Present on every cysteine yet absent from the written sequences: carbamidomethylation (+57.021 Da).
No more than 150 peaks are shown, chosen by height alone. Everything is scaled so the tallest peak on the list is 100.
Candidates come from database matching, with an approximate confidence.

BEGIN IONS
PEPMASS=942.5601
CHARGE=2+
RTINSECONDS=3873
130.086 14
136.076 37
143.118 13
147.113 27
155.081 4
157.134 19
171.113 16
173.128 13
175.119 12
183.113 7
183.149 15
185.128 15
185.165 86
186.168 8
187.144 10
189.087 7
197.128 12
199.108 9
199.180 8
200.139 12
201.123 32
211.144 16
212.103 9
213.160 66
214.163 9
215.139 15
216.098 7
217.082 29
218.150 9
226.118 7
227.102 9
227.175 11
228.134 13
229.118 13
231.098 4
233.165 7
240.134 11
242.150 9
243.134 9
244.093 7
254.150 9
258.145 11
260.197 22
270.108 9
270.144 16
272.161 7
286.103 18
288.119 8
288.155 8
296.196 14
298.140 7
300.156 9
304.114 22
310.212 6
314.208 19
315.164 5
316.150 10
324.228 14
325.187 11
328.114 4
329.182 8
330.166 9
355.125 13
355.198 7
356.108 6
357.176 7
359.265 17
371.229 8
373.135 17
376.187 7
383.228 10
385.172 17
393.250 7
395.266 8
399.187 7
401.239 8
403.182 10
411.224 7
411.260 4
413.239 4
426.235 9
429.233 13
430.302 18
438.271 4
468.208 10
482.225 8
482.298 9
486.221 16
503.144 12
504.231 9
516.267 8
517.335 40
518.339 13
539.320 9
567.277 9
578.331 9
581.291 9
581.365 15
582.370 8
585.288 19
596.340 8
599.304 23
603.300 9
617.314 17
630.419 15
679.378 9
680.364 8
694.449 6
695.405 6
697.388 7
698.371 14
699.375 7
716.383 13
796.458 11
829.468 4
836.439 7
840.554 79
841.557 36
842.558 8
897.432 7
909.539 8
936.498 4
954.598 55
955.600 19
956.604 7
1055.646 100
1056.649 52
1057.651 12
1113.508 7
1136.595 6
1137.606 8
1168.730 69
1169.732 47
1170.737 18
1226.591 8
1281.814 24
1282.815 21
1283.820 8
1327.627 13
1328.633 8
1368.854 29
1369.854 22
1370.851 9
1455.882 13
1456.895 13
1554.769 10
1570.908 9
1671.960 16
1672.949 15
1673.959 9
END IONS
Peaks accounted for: 147.113 is y1 +K; 260.197 is y2 +I; 359.265 is y3 +V; 430.302 is y4 +A; 517.335 is y5 +S; 630.419 is y6 +L; 840.554 is y8 +PL; 954.598 is y9 +N; 1055.646 is y10 +T; 1168.730 is y11 +L; 1281.814 is y12 +L; 1368.854 is y13 +S; 1455.882 is y14 +S; 1570.908 is y15 +D; 1671.960 is y16 +T; 213.160 is b2 +LV; 314.208 is b3 +T; 429.233 is b4 +D; 516.267 is b5 +S; 603.300 is b6 +S; 716.383 is b7 +L; 829.468 is b8 +L; 130.086 is y1-NH3; 296.196 is b3-H2O; 411.224 is b4-H2O; 585.288 is b6-H2O; 698.371 is b7-H2O; 185.165 is a2; 401.239 is a4; 143.118 is internal AV-CO; 171.113 is internal AV; 173.128 is internal VT-CO; 183.113 is internal VT-H2O; 183.149 is internal PL-CO; 187.144 is internal LT-CO; 189.087 is internal TD-CO; 197.128 is internal LT-H2O; 199.180 is internal LL-CO; 201.123 is internal VT; 211.144 is internal PL; 212.103 is internal NP; 215.139 is internal LT; 216.098 is internal TN; 217.082 is internal TD; 227.175 is internal LL; 240.134 is internal SAV-H2O; 254.150 is internal LSA-H2O; 258.145 is internal SAV; 270.144 is internal SSL-H2O; 272.161 is internal LSA; 286.103 is internal TDS-H2O; 288.155 is internal SSL; 298.140 is internal VTD-H2O; 304.114 is internal TDS; 316.150 is internal VTD; 324.228 is internal PLL; 325.187 is internal NPL; 329.182 is internal LTN; 371.229 is internal LSAV; 403.182 is internal VTDS; 411.260 is internal PLLS; 426.235 is internal LTNP; 438.271 is internal NPLL; 482.298 is internal PLLSA; 581.365 is internal PLLSAV; 186.168 is a2 M+1; 214.163 is b2 M+1; 518.339 is y5 M+1; 582.370 is internal PLLSAV M+1; 699.375 is b7-H2O M+1; 841.557 is y8 M+1; 842.558 is y8 M+2; 955.600 is y9 M+1; 956.604 is y9 M+2; 1056.649 is y10 M+1; 1057.651 is y10 M+2; 1169.732 is y11 M+1; 1170.737 is y11 M+2; 1282.815 is y12 M+1; 1283.820 is y12 M+2; 1369.854 is y13 M+1; 1370.851 is y13 M+2; 1456.895 is y14 M+1; 1672.949 is y16 M+1; 1673.959 is y16 M+2
Ranking:
- LVTDSSLLTNPLLSAVIK: confident
Intensity explained: 72% | Protein match: Lipopolysaccharide biosynthesis protein (Cthe_2347, A3DHX0) | Location: 252-269 | Organism: Acetivibrio thermocellus | Precursor neutral mass: 1883.106 Da | Residues whose order the peaks leave open: L1-V2, P11-L12

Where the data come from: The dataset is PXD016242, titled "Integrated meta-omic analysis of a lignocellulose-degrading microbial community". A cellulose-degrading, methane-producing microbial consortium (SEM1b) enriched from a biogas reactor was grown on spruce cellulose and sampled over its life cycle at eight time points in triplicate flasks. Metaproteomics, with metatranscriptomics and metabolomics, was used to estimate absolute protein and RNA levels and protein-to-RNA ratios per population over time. Recorded for this sample: organism: SEM1b microbial consortium (Ruminiclostridium thermocellum, Coprothermobacter proteolyticus, Methanothermobacter thermautotrophicus and others); material: cells from culture; medium: spruce cellulose medium; time: 23 h. Protease used: trypsin. Fragmentation was carried out by HCD, with Q Exactive as the instrument.